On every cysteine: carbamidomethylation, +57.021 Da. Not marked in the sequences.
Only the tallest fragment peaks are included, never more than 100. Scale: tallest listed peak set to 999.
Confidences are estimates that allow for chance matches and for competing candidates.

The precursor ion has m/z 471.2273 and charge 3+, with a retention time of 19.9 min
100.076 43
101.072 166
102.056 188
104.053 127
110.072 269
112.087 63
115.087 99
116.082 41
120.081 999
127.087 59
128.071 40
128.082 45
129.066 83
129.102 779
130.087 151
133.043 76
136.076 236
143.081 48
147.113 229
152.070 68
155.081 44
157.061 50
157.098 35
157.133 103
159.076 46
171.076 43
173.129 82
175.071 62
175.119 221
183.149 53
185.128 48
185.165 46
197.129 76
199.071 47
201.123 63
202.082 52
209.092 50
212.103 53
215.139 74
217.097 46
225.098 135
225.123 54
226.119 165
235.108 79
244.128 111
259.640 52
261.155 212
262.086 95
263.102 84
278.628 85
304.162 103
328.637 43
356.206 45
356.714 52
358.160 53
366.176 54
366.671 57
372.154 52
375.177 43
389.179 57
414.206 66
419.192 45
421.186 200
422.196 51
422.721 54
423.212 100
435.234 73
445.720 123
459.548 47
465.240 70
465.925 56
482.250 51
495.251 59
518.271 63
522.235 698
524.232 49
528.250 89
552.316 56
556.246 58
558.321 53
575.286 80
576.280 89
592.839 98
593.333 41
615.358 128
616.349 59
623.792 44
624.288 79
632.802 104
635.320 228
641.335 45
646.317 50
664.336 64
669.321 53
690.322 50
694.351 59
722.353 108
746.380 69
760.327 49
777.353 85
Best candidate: FDKGQNSLTCNK, probability 99%
Molecular formula: C58H94N18O21S
Intensity explained: 46%
Measured neutral mass: 1410.660 Da
Identified fragments: immonium F at 120.081, y1-H2O at 129.102, y4 at 522.235, y1 at 147.113, y5 at 635.320, y2 at 261.155, y3 at 421.186, immonium Q at 101.072, y1-NH3 at 130.087, b8++ at 445.720, y2-NH3 at 244.128, y6 at 722.353, y11++ at 632.802, b5 at 576.280, b7 at 777.353, b2 at 263.102, y10++ at 575.286, a2 at 235.108, immonium C(cam) at 133.043, b7++ at 389.179, b6 at 690.322, b7-NH3 at 760.327, y11-H2O++ at 623.792

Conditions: Sample origin: Homo sapiens. Peptides were generated by digestion with trypsin. How were the ions fragmented? By HCD.